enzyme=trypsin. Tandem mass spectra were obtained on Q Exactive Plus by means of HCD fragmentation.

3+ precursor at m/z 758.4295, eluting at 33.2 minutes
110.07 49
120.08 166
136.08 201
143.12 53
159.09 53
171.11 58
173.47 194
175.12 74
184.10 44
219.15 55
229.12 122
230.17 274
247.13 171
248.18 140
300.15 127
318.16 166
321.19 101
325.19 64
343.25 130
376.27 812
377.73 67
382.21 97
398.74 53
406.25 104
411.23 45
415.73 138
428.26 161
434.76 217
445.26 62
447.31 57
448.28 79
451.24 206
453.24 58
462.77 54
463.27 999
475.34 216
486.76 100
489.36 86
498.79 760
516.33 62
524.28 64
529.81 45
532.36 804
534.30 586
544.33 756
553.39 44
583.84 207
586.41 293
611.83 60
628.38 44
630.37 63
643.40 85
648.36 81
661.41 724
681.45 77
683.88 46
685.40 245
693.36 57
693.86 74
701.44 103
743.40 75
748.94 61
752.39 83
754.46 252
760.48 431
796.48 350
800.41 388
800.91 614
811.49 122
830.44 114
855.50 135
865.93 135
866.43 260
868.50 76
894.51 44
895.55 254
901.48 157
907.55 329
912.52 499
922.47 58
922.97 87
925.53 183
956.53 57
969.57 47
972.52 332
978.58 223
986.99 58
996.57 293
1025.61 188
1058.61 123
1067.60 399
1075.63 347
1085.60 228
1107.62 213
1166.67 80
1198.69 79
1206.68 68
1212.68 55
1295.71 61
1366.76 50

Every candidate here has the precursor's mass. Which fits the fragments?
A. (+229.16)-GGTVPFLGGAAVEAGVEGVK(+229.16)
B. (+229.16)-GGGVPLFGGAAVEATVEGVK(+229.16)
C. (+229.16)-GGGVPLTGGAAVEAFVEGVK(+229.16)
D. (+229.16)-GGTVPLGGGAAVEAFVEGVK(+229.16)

D, peptide (+229.16)-GGTVPLGGGAAVEAFVEGVK(+229.16).

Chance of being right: 90%
Identified fragments: 376.27 y1 | 532.36 y3 | 544.33 b4 | 661.41 y4 | 760.48 y5 | 1067.60 b11 | 907.55 y6 | 996.57 b10 | 230.17 cleaved tag | 754.46 b6 | 978.58 y7 | 475.34 y2 | 1107.62 y8 | 925.53 b9 | 120.08 imm F | 300.15 int AVE | 811.49 b7 | 382.21 int PLGGG | 643.40 y4-H2O | 1166.67 b12 | 868.50 b8 | 1206.68 y9 | 325.19 int PLGG | 630.37 y10-H2O++ | 445.26 b3 | 516.33 a4 | 1295.71 b13 | 453.24 int PLGGGA | 956.53 y18-H2O++ | 1366.76 b14